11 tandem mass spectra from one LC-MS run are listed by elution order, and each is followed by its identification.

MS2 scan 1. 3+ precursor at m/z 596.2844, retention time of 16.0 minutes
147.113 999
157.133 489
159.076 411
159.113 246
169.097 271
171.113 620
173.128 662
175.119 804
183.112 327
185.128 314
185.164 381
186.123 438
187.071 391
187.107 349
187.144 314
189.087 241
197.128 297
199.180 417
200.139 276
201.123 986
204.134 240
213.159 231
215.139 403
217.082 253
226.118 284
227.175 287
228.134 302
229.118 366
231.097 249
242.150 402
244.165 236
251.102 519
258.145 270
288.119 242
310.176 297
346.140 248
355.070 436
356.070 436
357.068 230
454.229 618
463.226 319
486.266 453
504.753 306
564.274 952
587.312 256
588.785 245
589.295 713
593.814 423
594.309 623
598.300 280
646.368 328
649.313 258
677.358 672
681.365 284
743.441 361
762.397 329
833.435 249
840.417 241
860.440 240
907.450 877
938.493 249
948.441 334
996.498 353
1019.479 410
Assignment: GKTEIGSNC[+57.0215]YITNSSR
Confidence in the match: 90%
Intensity explained: 14%
Observed mass: 1785.831 Da
Stretches of unproven order: G1-K2, T3-C9, N13-S15
Peaks accounted for:
175.119,y1
463.226,y4
564.274,y5
677.358,y6
840.417,y7
186.123,b2
169.097,b2-NH3

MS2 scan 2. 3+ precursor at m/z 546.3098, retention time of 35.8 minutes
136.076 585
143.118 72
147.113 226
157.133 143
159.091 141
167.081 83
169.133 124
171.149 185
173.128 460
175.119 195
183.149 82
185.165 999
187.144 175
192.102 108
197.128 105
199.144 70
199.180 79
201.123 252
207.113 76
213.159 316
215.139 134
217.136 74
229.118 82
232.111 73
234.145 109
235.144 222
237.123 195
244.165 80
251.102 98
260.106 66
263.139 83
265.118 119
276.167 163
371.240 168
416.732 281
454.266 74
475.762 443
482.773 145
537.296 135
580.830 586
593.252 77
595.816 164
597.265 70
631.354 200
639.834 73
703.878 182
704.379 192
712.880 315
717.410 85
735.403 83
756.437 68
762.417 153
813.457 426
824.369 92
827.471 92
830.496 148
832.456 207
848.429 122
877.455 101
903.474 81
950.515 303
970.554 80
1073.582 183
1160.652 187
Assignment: IVYTPLHGTGNLPVR
Confidence in the match: 99%
Intensity explained: 54%
Observed mass: 1635.908 Da
Stretches of unproven order: P5-L6, T9-L12, P13-V14
Peaks accounted for:
175.119,y1
371.240,y3
756.437,y7
813.457,y8
950.515,y9
475.762,y9 2+
1160.652,y11
580.830,y11 2+
631.354,y12 2+
712.880,y13 2+
762.417,y14 2+
213.159,b2
703.878,y13-H2O 2+
185.165,a2
169.133,int PV-CO
197.128,int PV
235.144,int VY-CO
237.123,int YT-CO
263.139,int VY
265.118,int YT
136.076,immonium Y
704.379,y13-H2O 2+ isotope

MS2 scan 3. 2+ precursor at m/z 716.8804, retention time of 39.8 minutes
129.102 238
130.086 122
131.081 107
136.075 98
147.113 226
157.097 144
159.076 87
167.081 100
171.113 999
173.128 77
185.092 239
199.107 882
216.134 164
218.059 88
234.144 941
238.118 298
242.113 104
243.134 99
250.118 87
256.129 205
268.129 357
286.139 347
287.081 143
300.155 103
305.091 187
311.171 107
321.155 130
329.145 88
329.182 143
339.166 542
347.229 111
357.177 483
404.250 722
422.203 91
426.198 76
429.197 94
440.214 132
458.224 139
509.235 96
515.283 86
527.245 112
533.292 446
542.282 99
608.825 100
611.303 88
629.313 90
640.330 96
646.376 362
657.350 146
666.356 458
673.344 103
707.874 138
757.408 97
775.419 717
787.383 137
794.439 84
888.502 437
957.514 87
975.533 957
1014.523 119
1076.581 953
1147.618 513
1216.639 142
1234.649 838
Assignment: TPSATSIEIEGISK
Confidence in the match: 99%
Intensity explained: 88%
Observed mass: 1431.746 Da
Stretches of unproven order: none
Peaks accounted for:
147.113,y1
234.144,y2
347.229,y3
404.250,y4
533.292,y5
646.376,y6
775.419,y7
888.502,y8
975.533,y9
1076.581,y10
1147.618,y11
1234.649,y12
666.356,y13 2+
199.107,b2
286.139,b3
357.177,b4
458.224,b5
787.383,b8
129.102,y1-H2O
130.086,y1-NH3
216.134,y2-H2O
515.283,y5-H2O
757.408,y7-H2O
1216.639,y12-H2O
608.825,y12-H2O 2+
657.350,y13-H2O 2+
268.129,b3-H2O
339.166,b4-H2O
440.214,b5-H2O
527.245,b6-H2O
640.330,b7-H2O
171.113,a2
329.182,a4
707.874,precursor-H2O 2+
131.081,int SA-CO
157.097,int PS-CO
159.076,int SA
167.081,int PS-H2O
185.092,int PS
238.118,int PSA-H2O
243.134,int IE
256.129,int PSA
300.155,int IEG
429.197,int EIEG

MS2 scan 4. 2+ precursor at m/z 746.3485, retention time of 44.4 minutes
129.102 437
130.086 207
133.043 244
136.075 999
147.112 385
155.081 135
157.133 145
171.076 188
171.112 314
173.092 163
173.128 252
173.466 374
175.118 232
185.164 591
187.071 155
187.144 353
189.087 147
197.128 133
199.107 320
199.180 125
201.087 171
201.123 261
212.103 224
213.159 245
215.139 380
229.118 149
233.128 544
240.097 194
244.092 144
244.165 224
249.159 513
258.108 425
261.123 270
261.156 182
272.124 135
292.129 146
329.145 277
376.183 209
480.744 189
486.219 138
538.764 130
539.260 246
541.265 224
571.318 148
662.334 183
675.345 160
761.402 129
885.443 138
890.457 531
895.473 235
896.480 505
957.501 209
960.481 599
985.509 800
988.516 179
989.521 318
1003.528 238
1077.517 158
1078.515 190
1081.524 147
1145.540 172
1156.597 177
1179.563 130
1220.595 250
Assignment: STSAC[+57.0215]PNVNDWLK
Confidence in the match: 90%
Intensity explained: 20%
Observed mass: 1490.682 Da
Stretches of unproven order: S1-T2, S3-A4, P6-V8, N9-L12
Peaks accounted for:
147.112,y1
675.345,y5
985.509,y8
1145.540,y9
189.087,b2
129.102,y1-H2O
130.086,y1-NH3
171.076,b2-H2O
258.108,b3-H2O
329.145,b4-H2O
133.043,immonium C(cam)

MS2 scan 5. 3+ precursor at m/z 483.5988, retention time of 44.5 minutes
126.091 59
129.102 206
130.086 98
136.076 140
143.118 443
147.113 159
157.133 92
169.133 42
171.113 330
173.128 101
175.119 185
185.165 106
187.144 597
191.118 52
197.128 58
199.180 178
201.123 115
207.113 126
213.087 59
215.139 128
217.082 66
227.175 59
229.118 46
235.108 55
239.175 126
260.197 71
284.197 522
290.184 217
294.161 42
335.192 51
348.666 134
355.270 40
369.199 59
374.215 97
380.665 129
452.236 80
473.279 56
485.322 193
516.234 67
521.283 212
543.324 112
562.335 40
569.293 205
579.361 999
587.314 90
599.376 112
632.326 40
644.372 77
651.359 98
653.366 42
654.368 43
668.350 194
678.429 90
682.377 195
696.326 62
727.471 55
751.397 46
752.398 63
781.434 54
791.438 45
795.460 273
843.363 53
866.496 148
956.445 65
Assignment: FSEMNLKPEILK
Confidence in the match: 99%
Intensity explained: 20%
Observed mass: 1447.775 Da
Stretches of unproven order: M4-L6, P8-E9
Peaks accounted for:
147.113,y1
260.197,y2
187.144,y3 2+
599.376,y5
727.471,y6
543.324,y9 2+
651.359,y11 2+
235.108,b2
129.102,y1-H2O
130.086,y1-NH3
355.270,y3-H2O
207.113,a2

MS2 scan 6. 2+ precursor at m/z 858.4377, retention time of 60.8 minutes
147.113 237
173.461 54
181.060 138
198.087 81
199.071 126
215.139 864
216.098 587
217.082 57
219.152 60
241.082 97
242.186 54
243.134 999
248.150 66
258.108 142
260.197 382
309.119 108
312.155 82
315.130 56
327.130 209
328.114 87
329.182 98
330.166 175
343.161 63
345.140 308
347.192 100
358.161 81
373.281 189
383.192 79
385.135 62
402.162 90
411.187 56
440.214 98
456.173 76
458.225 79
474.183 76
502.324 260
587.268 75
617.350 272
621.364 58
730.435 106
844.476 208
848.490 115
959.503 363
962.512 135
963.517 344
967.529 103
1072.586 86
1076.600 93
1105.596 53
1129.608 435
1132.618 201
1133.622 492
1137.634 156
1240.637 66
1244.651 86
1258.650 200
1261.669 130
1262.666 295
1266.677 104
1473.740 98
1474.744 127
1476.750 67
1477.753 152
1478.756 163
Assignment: IESQEGIDNIDEILK
Confidence in the match: 99%
Intensity explained: 66%
Observed mass: 1714.861 Da
Stretches of unproven order: I1-E2
Peaks accounted for:
147.113,y1
260.197,y2
373.281,y3
502.324,y4
617.350,y5
730.435,y6
844.476,y7
959.503,y8
1072.586,y9
1129.608,y10
1258.650,y11
1473.740,y13
243.134,b2
330.166,b3
458.225,b4
587.268,b5
242.186,y2-H2O
1240.637,y11-H2O
312.155,b3-H2O
440.214,b4-H2O
215.139,a2
198.087,int SQ-H2O
199.071,int ES-H2O
216.098,int SQ
217.082,int ES
258.108,int QE
315.130,int QEG
327.130,int ESQ-H2O
343.161,int IDN
345.140,int ESQ
358.161,int IDE
402.162,int SQEG
474.183,int ESQE
1474.744,y13 isotope

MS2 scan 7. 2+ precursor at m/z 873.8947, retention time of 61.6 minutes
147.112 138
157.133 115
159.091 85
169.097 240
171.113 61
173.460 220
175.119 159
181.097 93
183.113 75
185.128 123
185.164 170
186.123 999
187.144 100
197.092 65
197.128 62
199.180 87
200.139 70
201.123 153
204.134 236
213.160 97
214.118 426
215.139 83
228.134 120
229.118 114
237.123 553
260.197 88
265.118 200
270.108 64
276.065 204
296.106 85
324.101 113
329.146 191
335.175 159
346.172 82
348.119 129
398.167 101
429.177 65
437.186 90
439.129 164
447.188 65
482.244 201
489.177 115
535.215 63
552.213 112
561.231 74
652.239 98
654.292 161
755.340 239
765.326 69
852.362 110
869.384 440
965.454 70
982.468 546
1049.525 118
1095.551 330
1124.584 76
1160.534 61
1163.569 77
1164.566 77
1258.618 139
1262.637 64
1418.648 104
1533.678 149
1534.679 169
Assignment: NVDC[+57.0215]YIINTGDFMGK
Confidence in the match: 99%
Intensity explained: 60%
Observed mass: 1745.775 Da
Stretches of unproven order: N1-V2, G10-D11
Peaks accounted for:
147.112,y1
204.134,y2
335.175,y3
482.244,y4
654.292,y6
755.340,y7
869.384,y8
982.468,y9
1095.551,y10
1258.618,y11
1418.648,y12
1533.678,y13
214.118,b2
329.146,b3
489.177,b4
652.239,b5
765.326,b6
852.362,y8-NH3
197.092,b2-NH3
186.123,a2
200.139,int IN-CO
228.134,int IN
276.065,int DC[+57.0215]
296.106,int C[+57.0215]Y-CO
324.101,int C[+57.0215]Y
437.186,int C[+57.0215]YI
439.129,int DC[+57.0215]Y
552.213,int DC[+57.0215]YI
1534.679,y13 isotope

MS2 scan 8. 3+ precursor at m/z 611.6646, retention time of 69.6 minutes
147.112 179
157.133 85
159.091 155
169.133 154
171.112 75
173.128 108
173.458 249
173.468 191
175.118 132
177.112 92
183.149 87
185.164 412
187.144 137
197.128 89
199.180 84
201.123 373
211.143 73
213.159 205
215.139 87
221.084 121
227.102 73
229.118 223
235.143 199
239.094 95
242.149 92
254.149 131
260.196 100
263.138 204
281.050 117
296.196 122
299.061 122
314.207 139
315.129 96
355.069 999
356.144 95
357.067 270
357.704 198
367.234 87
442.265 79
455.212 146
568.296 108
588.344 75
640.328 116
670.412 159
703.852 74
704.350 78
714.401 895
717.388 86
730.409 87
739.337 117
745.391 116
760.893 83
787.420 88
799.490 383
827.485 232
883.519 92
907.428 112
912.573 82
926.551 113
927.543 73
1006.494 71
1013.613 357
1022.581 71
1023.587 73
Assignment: VYNFSAGPAVLPEEVLK
Confidence in the match: 90%
Intensity explained: 27%
Observed mass: 1831.972 Da
Stretches of unproven order: V1-Y2, N3-G7, P8-A9, P12-V15
Peaks accounted for:
147.112,y1
260.196,y2
714.401,y6
357.704,y6 2+
827.485,y7
926.551,y8
263.138,b2
739.337,b7
907.428,b9
1006.494,b10
235.143,a2
356.144,int PEE
455.212,int PEEV
568.296,int PEEVL

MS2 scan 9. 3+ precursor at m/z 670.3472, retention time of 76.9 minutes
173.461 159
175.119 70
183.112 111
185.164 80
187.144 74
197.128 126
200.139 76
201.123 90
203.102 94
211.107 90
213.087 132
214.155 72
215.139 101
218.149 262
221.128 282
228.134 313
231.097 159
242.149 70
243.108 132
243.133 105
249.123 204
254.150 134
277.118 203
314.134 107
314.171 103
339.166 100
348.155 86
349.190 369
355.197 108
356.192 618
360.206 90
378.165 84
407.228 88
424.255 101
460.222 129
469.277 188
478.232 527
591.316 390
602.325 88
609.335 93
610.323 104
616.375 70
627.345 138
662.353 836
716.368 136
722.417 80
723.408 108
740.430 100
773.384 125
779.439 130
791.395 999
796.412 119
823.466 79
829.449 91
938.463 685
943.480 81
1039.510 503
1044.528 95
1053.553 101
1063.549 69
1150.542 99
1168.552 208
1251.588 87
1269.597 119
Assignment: LNQIGTLTETFEAIEMAK
Confidence in the match: 95%
Other candidates: INQIGTLTETFEAIEMAK (prob. 5%)
The sequence fits with Ile and with Leu.
Intensity explained: 83%
Observed mass: 2008.020 Da
Stretches of unproven order: L1-N2, G5-T6, A17-K18
Peaks accounted for (first sequence):
218.149,y2
349.190,y3
478.232,y4
591.316,y5
662.353,y6
791.395,y7
938.463,y8
1039.510,y9
1168.552,y10
1269.597,y11
228.134,b2
356.192,b3
469.277,b4
627.345,b6
740.430,b7
201.123,y2-NH3
460.222,y4-H2O
773.384,y7-H2O
1150.542,y10-H2O
1251.588,y11-H2O
211.107,b2-NH3
339.166,b3-NH3
609.335,b6-H2O
610.323,b6-NH3
722.417,b7-H2O
723.408,b7-NH3
823.466,b8-H2O
1053.553,b10-H2O
200.139,a2
187.144,int TL-CO
197.128,int TL-H2O
203.102,int TE-CO
213.087,int TE-H2O
214.155,int QI-CO
215.139,int TL
221.128,int TF-CO
231.097,int TE
242.149,int QI
243.108,int NQ
243.133,int IE
249.123,int TF
277.118,int FE
314.171,int EAI
348.155,int FEA
378.165,int ETF

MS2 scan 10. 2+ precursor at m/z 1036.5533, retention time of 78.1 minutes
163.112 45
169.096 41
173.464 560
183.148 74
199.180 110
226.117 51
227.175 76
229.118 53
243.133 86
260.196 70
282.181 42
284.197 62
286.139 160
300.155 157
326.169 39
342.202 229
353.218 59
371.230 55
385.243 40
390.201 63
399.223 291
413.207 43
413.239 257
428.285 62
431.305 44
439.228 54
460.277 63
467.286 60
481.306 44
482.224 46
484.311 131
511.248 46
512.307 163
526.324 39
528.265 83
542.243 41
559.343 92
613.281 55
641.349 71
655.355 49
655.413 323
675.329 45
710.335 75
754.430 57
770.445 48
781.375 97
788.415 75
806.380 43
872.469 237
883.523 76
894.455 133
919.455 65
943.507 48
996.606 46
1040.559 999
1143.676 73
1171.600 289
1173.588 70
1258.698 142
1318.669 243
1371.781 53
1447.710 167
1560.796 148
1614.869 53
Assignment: LLDAVLEFMPAPTDVEAIK
Confidence in the match: 99%
Intensity explained: 60%
Observed mass: 2071.092 Da
Stretches of unproven order: P12-D14, E16-A17, I18-K19
Peaks accounted for:
260.196,y2
460.277,y4
559.343,y5
872.469,y8
943.507,y9
1040.559,y10
1171.600,y11
1318.669,y12
1447.710,y13
1560.796,y14
227.175,b2
342.202,b3
413.239,b4
512.307,b5
754.430,b7
199.180,a2
385.243,a4
484.311,a5
169.096,int PA
229.118,int LD
243.133,int LE
284.197,int AVL
286.139,int DAV
300.155,int LDA
390.201,int LEF
399.223,int LDAV
482.224,int PAPTD
542.243,int PTDVE
613.281,int PTDVEA

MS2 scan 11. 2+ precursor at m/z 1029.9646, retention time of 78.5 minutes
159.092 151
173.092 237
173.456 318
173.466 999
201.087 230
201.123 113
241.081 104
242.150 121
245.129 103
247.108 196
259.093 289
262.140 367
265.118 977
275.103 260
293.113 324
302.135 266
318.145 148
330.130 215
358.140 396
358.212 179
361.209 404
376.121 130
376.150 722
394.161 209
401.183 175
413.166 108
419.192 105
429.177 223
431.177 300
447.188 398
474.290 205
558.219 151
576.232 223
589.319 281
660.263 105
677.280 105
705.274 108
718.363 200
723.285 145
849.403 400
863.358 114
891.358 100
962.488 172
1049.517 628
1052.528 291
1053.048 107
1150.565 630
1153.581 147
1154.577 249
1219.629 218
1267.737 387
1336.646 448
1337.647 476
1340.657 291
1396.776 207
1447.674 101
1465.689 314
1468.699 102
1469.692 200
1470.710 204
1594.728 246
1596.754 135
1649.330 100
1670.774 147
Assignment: EYTAEEWTSLMEDIVDK
Confidence in the match: 99%
Intensity explained: 62%
Observed mass: 2057.915 Da
Stretches of unproven order: E1-Y2, D16-K17
Peaks accounted for:
262.140,y2
361.209,y3
474.290,y4
589.319,y5
718.363,y6
849.403,y7
962.488,y8
1049.517,y9
1150.565,y10
1336.646,y11
1465.689,y12
1594.728,y13
293.113,b2
394.161,b3
723.285,b6
1447.674,y12-H2O
275.103,b2-H2O
376.150,b3-H2O
447.188,b4-H2O
576.232,b5-H2O
705.274,b6-H2O
891.358,b7-H2O
265.118,a2
173.092,int TA
201.087,int AE
201.123,int SL
241.081,int EE-H2O
259.093,int EE
302.135,int TAE
330.130,int AEE
376.121,int MED
431.177,int TAEE
159.092,immonium W
1337.647,y11 isotope

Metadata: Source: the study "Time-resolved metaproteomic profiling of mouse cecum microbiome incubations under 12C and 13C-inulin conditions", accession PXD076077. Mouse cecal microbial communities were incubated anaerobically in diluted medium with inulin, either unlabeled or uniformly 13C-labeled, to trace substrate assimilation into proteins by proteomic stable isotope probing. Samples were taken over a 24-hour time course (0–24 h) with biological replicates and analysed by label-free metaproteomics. The proteins had been digested by trypsin. Fragment spectra were generated by HCD and measured on Orbitrap Fusion.